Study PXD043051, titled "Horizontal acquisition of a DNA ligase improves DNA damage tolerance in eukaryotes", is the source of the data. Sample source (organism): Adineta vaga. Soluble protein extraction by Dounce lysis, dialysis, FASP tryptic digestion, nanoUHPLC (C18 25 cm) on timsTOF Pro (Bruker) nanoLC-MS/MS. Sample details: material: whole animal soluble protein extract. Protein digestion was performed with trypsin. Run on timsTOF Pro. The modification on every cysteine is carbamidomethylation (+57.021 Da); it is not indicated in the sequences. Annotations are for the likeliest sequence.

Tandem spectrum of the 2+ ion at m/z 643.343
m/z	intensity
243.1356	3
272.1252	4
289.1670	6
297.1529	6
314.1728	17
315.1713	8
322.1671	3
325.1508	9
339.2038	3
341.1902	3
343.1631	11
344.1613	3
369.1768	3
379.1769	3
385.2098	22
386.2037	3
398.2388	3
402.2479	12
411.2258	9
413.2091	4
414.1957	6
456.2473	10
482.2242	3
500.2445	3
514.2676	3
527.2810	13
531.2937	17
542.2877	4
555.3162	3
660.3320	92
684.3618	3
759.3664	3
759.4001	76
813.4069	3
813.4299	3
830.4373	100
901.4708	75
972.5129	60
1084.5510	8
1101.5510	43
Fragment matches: nothing assigned
Peptide: no confident match
Neutral mass: 1284.671 Da